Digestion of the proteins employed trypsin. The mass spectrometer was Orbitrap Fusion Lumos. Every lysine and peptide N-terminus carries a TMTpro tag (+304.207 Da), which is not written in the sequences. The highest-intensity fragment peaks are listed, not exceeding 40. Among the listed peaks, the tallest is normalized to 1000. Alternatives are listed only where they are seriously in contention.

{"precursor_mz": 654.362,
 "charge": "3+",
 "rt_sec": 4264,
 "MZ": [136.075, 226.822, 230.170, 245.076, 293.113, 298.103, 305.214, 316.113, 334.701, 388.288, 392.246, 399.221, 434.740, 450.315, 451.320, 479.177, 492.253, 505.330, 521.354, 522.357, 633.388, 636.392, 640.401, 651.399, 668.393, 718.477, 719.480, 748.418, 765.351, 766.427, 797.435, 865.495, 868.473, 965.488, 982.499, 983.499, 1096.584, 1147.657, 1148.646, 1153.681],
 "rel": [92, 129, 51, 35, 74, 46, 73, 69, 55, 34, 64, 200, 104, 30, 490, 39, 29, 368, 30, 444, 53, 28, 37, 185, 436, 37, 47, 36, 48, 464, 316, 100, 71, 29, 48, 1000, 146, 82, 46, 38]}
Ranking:
  SLYEADLVDEAK (0.99)
Monoisotopic mass: 1960.0650 Da
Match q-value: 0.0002
Neutral mass: 1960.064 Da
Peaks accounted for: 136.075 (Imm-Y), 245.076 (DE internal), 293.113 (YE internal), 298.103 (EAD-H2O internal), 305.214 (intact tag), 316.113 (EAD internal), 392.246 (b1), 399.221 (ADLV internal), 451.320 (y1), 479.177 (YEAD internal), 505.330 (b2), 522.357 (y2), 633.388 (y3-H2O), 640.401 (a3), 651.399 (y3), 668.393 (b3), 748.418 (y4-H2O), 766.427 (y4), 797.435 (b4), 865.495 (y5), 868.473 (b5), 965.488 (b6-H2O), 983.499 (b6), 1096.584 (b7)